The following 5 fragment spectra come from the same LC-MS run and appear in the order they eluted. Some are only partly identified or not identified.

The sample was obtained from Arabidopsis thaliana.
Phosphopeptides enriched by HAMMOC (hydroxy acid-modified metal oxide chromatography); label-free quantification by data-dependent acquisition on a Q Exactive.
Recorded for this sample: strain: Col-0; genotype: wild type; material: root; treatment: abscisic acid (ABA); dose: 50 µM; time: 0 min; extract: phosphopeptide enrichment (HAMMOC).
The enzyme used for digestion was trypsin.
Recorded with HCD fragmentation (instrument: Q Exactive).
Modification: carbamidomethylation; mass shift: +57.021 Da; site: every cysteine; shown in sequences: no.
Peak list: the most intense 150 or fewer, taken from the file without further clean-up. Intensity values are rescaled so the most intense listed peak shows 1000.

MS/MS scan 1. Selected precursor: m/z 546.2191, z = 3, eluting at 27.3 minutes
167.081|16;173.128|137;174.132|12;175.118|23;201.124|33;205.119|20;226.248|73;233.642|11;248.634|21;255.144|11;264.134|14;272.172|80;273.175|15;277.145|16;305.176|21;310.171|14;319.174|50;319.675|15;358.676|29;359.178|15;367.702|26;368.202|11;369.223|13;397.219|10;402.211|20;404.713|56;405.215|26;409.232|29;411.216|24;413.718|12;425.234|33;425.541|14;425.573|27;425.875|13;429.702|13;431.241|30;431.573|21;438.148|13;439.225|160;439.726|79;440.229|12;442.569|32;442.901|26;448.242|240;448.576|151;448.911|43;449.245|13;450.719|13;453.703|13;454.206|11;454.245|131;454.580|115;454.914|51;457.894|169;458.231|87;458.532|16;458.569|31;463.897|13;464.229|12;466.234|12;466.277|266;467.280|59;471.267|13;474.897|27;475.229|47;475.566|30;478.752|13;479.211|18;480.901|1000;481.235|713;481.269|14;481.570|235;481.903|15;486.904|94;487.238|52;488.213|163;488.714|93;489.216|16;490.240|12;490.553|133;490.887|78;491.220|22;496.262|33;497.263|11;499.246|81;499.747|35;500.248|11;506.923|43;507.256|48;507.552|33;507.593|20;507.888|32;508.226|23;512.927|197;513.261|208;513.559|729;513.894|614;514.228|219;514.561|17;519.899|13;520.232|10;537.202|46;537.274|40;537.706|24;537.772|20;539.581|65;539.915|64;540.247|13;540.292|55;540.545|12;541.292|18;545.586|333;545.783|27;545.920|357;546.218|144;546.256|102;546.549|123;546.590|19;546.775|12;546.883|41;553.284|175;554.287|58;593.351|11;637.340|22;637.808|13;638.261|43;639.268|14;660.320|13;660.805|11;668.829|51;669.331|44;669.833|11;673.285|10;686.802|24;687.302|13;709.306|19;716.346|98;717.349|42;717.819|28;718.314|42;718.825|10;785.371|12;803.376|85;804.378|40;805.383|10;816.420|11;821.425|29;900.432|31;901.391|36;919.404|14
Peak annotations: b2-H3PO4 = 167.081, y1 = 175.118, y4++ = 233.642, y2-NH3 = 255.144, b3-H3PO4 = 264.134, y2 = 272.172, y2 iso1 = 273.175, y3 = 369.223, y7-H3PO4++ = 429.702, b7-H3PO4++ = 453.703, b7-H3PO4++ iso1 = 454.206, y4 = 466.277, y4 iso1 = 467.280, y11+++ = 490.553, y11+++ iso1 = 490.887, y11+++ iso2 = 491.220, prec-H3PO4+++ = 513.559, prec-H3PO4+++ iso1 = 513.894, prec-H3PO4+++ iso2 = 514.228, prec-H3PO4+++ iso3 = 514.561, b8-H3PO4++ = 537.202, b8-H3PO4++ iso1 = 537.706, prec-NH3+++ = 540.545, prec+++ = 546.218, prec+++ iso1 = 546.549, prec+++ iso2 = 546.883, y10-H3PO4++ = 637.808, y10++ = 686.802, y10++ iso1 = 687.302
Top hit: S[+79.9663]PPRYS[+79.9663]RS[+79.9663]PPPR (0.80); alternatively S[+79.9663]PPRY[+79.9663]SRS[+79.9663]PPPR (0.15)
The peaks do not settle the modification site.
From protein: Serine/arginine-rich SC35-like splicing factor SCL30A (SCL30A, Q9LHP2); Neutral mass: 1635.635 Da

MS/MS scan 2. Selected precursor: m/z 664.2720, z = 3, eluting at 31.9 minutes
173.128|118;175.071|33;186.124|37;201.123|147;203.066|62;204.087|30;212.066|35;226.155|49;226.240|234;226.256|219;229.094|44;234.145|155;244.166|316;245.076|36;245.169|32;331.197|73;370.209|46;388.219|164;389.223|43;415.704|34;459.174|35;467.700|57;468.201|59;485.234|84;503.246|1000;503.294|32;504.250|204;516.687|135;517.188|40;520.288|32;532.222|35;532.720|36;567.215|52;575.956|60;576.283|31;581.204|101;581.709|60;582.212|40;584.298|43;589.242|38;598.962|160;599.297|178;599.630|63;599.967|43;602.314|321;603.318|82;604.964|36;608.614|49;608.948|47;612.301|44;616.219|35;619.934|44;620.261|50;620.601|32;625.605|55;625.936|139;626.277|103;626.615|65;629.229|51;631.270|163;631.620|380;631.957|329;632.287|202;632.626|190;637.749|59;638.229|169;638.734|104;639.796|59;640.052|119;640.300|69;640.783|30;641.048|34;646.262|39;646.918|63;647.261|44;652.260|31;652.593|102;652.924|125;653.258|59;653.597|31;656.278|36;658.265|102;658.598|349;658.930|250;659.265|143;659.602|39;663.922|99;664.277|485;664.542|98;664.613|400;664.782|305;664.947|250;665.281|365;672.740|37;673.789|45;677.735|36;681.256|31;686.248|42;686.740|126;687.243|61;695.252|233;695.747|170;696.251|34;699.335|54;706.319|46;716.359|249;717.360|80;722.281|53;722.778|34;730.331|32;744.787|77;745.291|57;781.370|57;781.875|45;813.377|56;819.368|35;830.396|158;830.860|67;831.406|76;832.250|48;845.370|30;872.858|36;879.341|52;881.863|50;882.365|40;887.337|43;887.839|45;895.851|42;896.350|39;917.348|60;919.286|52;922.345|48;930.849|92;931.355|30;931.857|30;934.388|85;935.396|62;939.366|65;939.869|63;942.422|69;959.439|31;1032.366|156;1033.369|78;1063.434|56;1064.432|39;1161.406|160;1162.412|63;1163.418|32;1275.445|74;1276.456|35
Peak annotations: a2 = 173.128, b2 = 201.123, y2-H2O = 226.155, internal NN = 229.094, y2 = 244.166, internal DE = 245.076, y2 iso1 = 245.169, y3 = 331.197, y4-H2O = 370.209, y4 = 388.219, y4 iso1 = 389.223, y8++ = 415.704, b7++ = 459.174, b8-H3PO4++ = 467.700, b8-H3PO4++ iso1 = 468.201, y5-H2O = 485.234, y5 = 503.246, y5 iso1 = 504.250, b8++ = 516.687, b8++ iso1 = 517.188, b4 = 520.288, b9-H3PO4++ = 532.222, b9-H3PO4++ iso1 = 532.720, b9++ = 581.204, b9++ iso1 = 581.709, b9++ iso2 = 582.212, y6-H2O = 584.298, b10-H3PO4++ = 589.242, y6 = 602.314, y6 iso1 = 603.318, b10-H2O++ = 629.229, prec-H3PO4+++ = 631.620, prec-H3PO4+++ iso1 = 631.957, prec-H3PO4+++ iso2 = 632.287, prec-H3PO4+++ iso3 = 632.626, b10++ = 638.229, b10++ iso1 = 638.734, b11-H3PO4++ = 646.262, prec-H2O+++ = 658.265, prec-NH3+++ = 658.598, prec-NH3+++ iso1 = 658.930, prec-NH3+++ iso2 = 659.265, prec-NH3+++ iso3 = 659.602, b11-H2O++ = 686.248, b11-NH3++ = 686.740, b11-NH3++ iso1 = 687.243, b11++ = 695.252, y7-NH3 = 699.335, y7 = 716.359, y7 iso1 = 717.360, b12++ = 744.787, b12++ iso1 = 745.291, y8-NH3 = 813.377, b7-H3PO4 = 819.368, y8 = 830.396, y8 iso1 = 831.406, y15-NH3++ = 887.337, y15-NH3++ iso1 = 887.839, y15++ = 895.851, y15++ iso1 = 896.350, b7 = 917.348, y16-NH3++ = 930.849, y16-NH3++ iso1 = 931.355, y16-NH3++ iso2 = 931.857, b8-H3PO4 = 934.388, b8-H3PO4 iso1 = 935.396, y16++ = 939.366, y16++ iso1 = 939.869, y9-NH3 = 942.422, y9 = 959.439, b8 = 1032.366, b8 iso1 = 1033.369, b9-H3PO4 = 1063.434, b9-H3PO4 iso1 = 1064.432, b9 = 1161.406, b9 iso1 = 1162.412, b9 iso2 = 1163.418, b10 = 1275.445, b10 iso1 = 1276.456
Top hit: LSYRS[+79.9663]DDDENNVN[+0.9840]GSPK (0.90)
Modifications: phosphorylation on S5 and deamidation on N13; Formula: C77H120N23O37P; Backbone bonds with an ion: 12 of 16; Neutral mass: 1989.794 Da

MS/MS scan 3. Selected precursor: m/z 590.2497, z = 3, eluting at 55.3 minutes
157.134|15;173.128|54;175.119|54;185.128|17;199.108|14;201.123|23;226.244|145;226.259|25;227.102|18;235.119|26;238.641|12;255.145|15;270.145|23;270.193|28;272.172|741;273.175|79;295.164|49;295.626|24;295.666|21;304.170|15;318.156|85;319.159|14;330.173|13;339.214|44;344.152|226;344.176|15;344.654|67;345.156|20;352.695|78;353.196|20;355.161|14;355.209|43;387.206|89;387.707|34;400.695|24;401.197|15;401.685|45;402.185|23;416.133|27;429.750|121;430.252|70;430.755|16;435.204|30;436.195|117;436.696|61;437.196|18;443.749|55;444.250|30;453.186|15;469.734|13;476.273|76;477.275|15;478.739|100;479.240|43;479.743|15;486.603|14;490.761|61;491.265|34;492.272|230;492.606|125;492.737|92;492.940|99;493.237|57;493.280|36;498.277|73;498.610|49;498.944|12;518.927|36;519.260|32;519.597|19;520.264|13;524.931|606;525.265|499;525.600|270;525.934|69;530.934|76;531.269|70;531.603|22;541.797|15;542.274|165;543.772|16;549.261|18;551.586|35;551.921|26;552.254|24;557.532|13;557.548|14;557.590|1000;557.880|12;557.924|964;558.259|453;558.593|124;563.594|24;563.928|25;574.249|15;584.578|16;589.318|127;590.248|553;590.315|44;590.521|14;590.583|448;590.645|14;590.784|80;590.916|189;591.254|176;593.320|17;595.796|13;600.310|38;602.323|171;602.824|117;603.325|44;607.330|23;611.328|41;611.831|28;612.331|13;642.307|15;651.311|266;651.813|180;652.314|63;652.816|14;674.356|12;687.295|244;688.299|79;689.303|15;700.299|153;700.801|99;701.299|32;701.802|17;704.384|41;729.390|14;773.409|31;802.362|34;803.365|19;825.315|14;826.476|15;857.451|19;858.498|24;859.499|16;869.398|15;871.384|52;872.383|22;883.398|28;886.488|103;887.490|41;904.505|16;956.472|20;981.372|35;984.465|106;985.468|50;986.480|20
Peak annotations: y1 = 175.119, internal PH = 235.119, b4-H3PO4++ = 238.641, y2-NH3 = 255.145, b2 = 270.193, y2 = 272.172, y2 iso1 = 273.175, y5-H3PO4++ = 295.164, y4++ = 295.626, y5-H3PO4++ iso1 = 295.666, b3-H3PO4 = 339.214, y5++ = 344.152, y5++ iso1 = 344.654, y5++ iso2 = 345.156, b6-H3PO4++ = 352.695, b6-H3PO4++ iso1 = 353.196, y3-H3PO4 = 355.209, y6++ = 400.695, y6++ iso1 = 401.197, b6++ = 401.685, b6++ iso1 = 402.185, internal PHT[+79.9663] = 416.133, y7-H3PO4++ = 435.204, b7-H3PO4++ = 436.195, b7-H3PO4++ iso1 = 436.696, b7-H3PO4++ iso2 = 437.196, y3 = 453.186, b4-H3PO4 = 476.273, b4-H3PO4 iso1 = 477.275, y4-H3PO4 = 492.272, b8-H3PO4++ = 492.737, b8-H3PO4++ iso1 = 493.237, y9-H3PO4++ = 549.261, prec-H3PO4+++ = 557.590, prec-H3PO4+++ iso1 = 557.924, prec-H3PO4+++ iso2 = 558.259, prec-H3PO4+++ iso3 = 558.593, b4 = 574.249, prec-NH3+++ = 584.578, prec+++ = 590.248, prec+++ iso1 = 590.583, prec+++ iso2 = 590.916, prec+++ iso3 = 591.254, y5 = 687.295, y5 iso1 = 688.299, y5 iso2 = 689.303, b11-H3PO4++ = 700.299, b11-H3PO4++ iso1 = 700.801, b11-H3PO4++ iso2 = 701.299, b11-H3PO4++ iso3 = 701.802, b6-H3PO4 = 704.384, b6 = 802.362, b6 iso1 = 803.365, y7-H3PO4 = 869.398, b7-H3PO4 = 871.384, b7-H3PO4 iso1 = 872.383, b8-H3PO4 = 984.465, b8-H3PO4 iso1 = 985.468
Top hit: RLS[+79.9663]HLDS[+79.9663]IPHT[+79.9663]PR (0.99)
Modifications: phosphorylation on S3, phosphorylation on S7 and phosphorylation on T11; Formula: C66H112N23O28P3; Backbone bonds with an ion: 9 of 12; Neutral mass: 1767.727 Da

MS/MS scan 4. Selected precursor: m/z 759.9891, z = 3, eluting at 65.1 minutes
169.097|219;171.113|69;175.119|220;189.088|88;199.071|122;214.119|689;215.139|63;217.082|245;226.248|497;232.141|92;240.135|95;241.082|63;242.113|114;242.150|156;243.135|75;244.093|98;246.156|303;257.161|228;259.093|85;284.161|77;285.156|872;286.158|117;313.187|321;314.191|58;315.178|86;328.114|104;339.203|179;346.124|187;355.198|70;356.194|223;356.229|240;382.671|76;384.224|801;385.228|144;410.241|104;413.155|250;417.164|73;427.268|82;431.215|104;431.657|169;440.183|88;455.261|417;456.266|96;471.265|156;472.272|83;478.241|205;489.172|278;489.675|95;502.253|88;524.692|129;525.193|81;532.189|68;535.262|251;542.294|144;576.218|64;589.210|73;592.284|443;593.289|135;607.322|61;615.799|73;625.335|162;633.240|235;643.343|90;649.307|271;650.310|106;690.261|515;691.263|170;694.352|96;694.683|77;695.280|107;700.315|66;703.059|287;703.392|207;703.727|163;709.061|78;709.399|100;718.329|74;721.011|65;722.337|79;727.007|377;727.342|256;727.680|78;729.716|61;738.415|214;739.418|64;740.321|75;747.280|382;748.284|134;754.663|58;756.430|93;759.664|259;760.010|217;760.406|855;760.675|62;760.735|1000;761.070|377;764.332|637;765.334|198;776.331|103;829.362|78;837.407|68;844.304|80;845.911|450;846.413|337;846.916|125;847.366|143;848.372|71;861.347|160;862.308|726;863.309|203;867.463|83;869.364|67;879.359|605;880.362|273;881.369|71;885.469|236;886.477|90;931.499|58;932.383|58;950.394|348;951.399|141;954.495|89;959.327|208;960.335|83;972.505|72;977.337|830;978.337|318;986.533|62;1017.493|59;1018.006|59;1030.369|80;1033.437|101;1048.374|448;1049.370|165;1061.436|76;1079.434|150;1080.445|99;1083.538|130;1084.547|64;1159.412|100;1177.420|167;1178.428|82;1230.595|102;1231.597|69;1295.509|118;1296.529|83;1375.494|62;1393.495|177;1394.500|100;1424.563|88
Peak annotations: internal AV = 171.113, y1 = 175.119, internal ST = 189.088, internal ES-H2O = 199.071, b3 = 214.119, internal TL = 215.139, internal ES = 217.082, internal EE-H2O = 241.082, internal AAV = 242.150, internal LE = 243.135, y2 = 246.156, a4 = 257.161, internal EE = 259.093, b4 = 285.156, b4 iso1 = 286.158, internal AAAV = 313.187, internal AAAV iso1 = 314.191, y3-H3PO4 = 315.178, internal ESE-H2O = 328.114, internal ESE = 346.124, a5 = 356.229, y8-H3PO4++ = 382.671, b5 = 384.224, b5 iso1 = 385.228, y3 = 413.155, internal SEEA = 417.164, a6 = 427.268, internal STLE = 431.215, y8++ = 431.657, y9-H3PO4++ = 440.183, b6 = 455.261, b6 iso1 = 456.266, y4-H3PO4 = 478.241, y9++ = 489.172, y9++ iso1 = 489.675, y10++ = 524.692, y10++ iso1 = 525.193, y5-H3PO4 = 535.262, b7 = 542.294, y4 = 576.218, y11++ = 589.210, y6-H3PO4 = 592.284, y6-H3PO4 iso1 = 593.289, b8-H2O = 625.335, y5 = 633.240, b8 = 643.343, y7-H3PO4 = 649.307, y7-H3PO4 iso1 = 650.310, y6 = 690.261, y6 iso1 = 691.263, b9-H2O = 738.415, b9-H2O iso1 = 739.418, y7 = 747.280, y7 iso1 = 748.284, b9 = 756.430, y8-H3PO4 = 764.332, y8-H3PO4 iso1 = 765.334, y8-H2O = 844.304, y8 = 862.308, y8 iso1 = 863.309, b10-H2O = 867.463, y9-H3PO4 = 879.359, y9-H3PO4 iso1 = 880.362, y9-H3PO4 iso2 = 881.369, b10 = 885.469, b10 iso1 = 886.477, y10-H3PO4 = 950.394, y10-H3PO4 iso1 = 951.399, b11-H2O = 954.495, y9-H2O = 959.327, y9-H2O iso1 = 960.335, b11 = 972.505, y9 = 977.337, y9 iso1 = 978.337, y10-H2O = 1030.369, y10 = 1048.374, y10 iso1 = 1049.370, y11-H3PO4 = 1079.434, y11-H3PO4 iso1 = 1080.445, b12-H2O = 1083.538, b12-H2O iso1 = 1084.547, y11-H2O = 1159.412, y11 = 1177.420, y11 iso1 = 1178.428, b13 = 1230.595, b13 iso1 = 1231.597, y13-H3PO4 = 1295.509, y13 = 1393.495, y13 iso1 = 1394.500, y14-H3PO4 = 1424.563
Top hit: AAAAVASTLESEEADN[+0.9840]GGGYS[+79.9663]AR (0.90)
Modifications: deamidation on N16 and phosphorylation on S21; Formula: C89H141N26O42P; Backbone bonds with an ion: 20 of 22; Neutral mass: 2276.945 Da

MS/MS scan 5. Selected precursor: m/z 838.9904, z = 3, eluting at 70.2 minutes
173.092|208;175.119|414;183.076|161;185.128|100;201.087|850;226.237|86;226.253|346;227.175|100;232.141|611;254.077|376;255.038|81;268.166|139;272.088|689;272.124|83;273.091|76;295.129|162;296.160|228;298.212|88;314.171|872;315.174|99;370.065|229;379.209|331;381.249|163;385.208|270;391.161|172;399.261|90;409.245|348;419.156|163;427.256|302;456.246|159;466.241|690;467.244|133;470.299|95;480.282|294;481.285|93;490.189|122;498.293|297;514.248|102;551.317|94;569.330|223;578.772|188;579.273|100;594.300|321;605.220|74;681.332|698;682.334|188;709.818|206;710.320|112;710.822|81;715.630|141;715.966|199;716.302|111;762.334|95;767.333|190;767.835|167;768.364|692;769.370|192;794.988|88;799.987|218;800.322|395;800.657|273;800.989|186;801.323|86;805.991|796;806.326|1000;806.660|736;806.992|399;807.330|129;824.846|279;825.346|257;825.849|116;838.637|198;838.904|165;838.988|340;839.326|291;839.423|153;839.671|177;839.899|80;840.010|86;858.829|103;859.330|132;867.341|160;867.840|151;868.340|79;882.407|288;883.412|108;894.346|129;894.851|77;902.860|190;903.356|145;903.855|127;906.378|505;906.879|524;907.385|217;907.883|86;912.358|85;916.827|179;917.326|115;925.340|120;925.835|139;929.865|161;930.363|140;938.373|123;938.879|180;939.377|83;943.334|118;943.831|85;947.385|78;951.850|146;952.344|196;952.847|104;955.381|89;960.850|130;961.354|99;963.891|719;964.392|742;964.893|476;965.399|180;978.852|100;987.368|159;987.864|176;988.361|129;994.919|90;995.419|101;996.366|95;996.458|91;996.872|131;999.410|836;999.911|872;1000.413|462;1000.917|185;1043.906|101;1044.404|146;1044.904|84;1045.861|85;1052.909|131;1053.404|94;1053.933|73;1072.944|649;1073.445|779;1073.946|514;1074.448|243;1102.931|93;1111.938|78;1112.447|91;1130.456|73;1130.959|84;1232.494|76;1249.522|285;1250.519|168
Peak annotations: y1 = 175.119, b2 = 255.038, b3-H3PO4 = 272.088, b3-H3PO4 iso1 = 273.091, b3 = 370.065, b4-H3PO4 = 419.156, b5-H3PO4 = 490.189, y8++ = 514.248, y9++ = 578.772, y9++ iso1 = 579.273, b6-H3PO4 = 605.220, y11++ = 709.818, y11++ iso1 = 710.320, y11++ iso2 = 710.822, y17+++ = 715.630, y17+++ iso1 = 715.966, y17+++ iso2 = 716.302, y12++ = 767.333, y12++ iso1 = 767.835, prec-H3PO4+++ = 805.991, prec-H3PO4+++ iso1 = 806.326, prec-H3PO4+++ iso2 = 806.660, prec-H3PO4+++ iso3 = 806.992, y13++ = 824.846, y13++ iso1 = 825.346, y13++ iso2 = 825.849, y14++ = 906.378, y14++ iso1 = 906.879, y14++ iso2 = 907.385, y14++ iso3 = 907.883, y15-NH3++ = 955.381, y15++ = 963.891, y15++ iso1 = 964.392, y15++ iso2 = 964.893, y15++ iso3 = 965.399, y16++ = 999.410, y16++ iso1 = 999.911, y16++ iso2 = 1000.413, y16++ iso3 = 1000.917, y17++ = 1072.944, y17++ iso1 = 1073.445, y17++ iso2 = 1073.946, y17++ iso3 = 1074.448, y18++ = 1130.456, y18++ iso1 = 1130.959
Top hit: S[+79.9663]SDFADYDDFDEHRDESLDR selected as M+1 (0.50); alternatively SS[+79.9663]DFADYDDFDEHRDESLDR selected as M+1 (0.45)
The peaks do not settle the modification site.
Neutral mass: 2513.949 Da (M+1 peak)